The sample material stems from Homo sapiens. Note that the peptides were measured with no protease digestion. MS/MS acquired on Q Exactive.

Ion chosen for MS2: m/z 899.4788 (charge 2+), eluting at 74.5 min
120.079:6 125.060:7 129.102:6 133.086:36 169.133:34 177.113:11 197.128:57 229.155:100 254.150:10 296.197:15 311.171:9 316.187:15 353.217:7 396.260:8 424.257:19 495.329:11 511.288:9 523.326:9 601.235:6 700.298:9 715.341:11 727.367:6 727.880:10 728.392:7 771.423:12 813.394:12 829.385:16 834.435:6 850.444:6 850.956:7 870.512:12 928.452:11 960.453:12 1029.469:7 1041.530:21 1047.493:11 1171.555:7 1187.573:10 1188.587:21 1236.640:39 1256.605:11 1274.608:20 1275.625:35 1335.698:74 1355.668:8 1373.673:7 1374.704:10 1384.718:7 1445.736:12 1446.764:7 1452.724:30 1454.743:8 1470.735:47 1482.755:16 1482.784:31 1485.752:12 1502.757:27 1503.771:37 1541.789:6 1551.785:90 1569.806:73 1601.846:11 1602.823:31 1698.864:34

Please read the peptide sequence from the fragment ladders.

The precursor has m/z 899.4788 and charge 2+, which gives a neutral mass of 1796.943 Da.

y series, reading in from the C-terminus, initial value water plus a proton (19.018):
y2 229.155: +210.137 = perhaps L/I + P (order unknown)
y3 316.187: +87.032 = S
y ion 715.341: +399.154 = a stretch that the mass alone does not identify
y ion 829.385: +114.044 = N
y ion 928.452: +99.067 = V
y ion 1041.530: +113.078 = L/I
y ion 1188.587: +147.057 = F
y ion 1275.625: +87.038 = S
y ion 1445.736: +170.111 = perhaps A + V, or G + L/I (order unknown)
y ion 1502.757: +57.021 = G
y ion 1698.864: +196.107 = perhaps P + V (order unknown)
Final y -> MH+: 99.09 = V

Reading the b ions from the N-terminus, with a proton (1.007) as the start:
b2 197.128: +196.121 = perhaps P + V (order unknown)
b3 296.197: +99.069 = V
b4 353.217: +57.020 = G
b6 523.326: +170.109 = perhaps A + V, or G + L/I (order unknown)
b ion 870.512: +347.186 = a stretch that the mass alone does not identify
b ion 1335.698: +465.186 = a stretch that the mass alone does not identify
b ion 1482.784: +147.086 = F
b ion 1569.806: +87.022 = S
Gap from the last b ion to MH+ - H2O: 210.13 = perhaps L/I + P (order unknown)

Between the cleavages of b 197.128 and y 1698.864, by the precursor mass: 97.03 = P
Between the cleavages of b 1335.698 and y 715.341, by the precursor mass: 252.08 = perhaps D + H (order unknown)

That gives VPVG{170.109}SFLVN{252.08}FS{210.137}; these steps do not settle the rest. Leu and Ile weigh the same, so both are written L.

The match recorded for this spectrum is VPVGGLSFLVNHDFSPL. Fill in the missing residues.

GL accounts for the 170.109 gap (calc. 170.106).
HD accounts for the 252.08 gap (calc. 252.086).
PL accounts for the 210.137 gap (calc. 210.137).
The peptide's calculated mass is 1796.946 Da.

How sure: confident
Interpreted peaks:
* 229.155 = y2
* 316.187 = y3
* 715.341 = y6
* 829.385 = y7
* 928.452 = y8
* 1041.530 = y9
* 1188.587 = y10
* 1275.625 = y11
* 1445.736 = y13
* 1502.757 = y14
* 1601.846 = y15
* 1698.864 = y16
* 197.128 = b2
* 296.197 = b3
* 353.217 = b4
* 523.326 = b6
* 870.512 = b9
* 1335.698 = b13
* 1482.784 = b14
* 1569.806 = b15
* 1485.752 = y14-NH3
* 1551.785 = b15-H2O
* 169.133 = a2
* 495.329 = a6
* 254.150 = int. PVG
* 311.171 = int. PVGG
* 424.257 = int. PVGGL
* 511.288 = int. PVGGLS
* 120.079 = imm. F
* 1503.771 = y14 M+1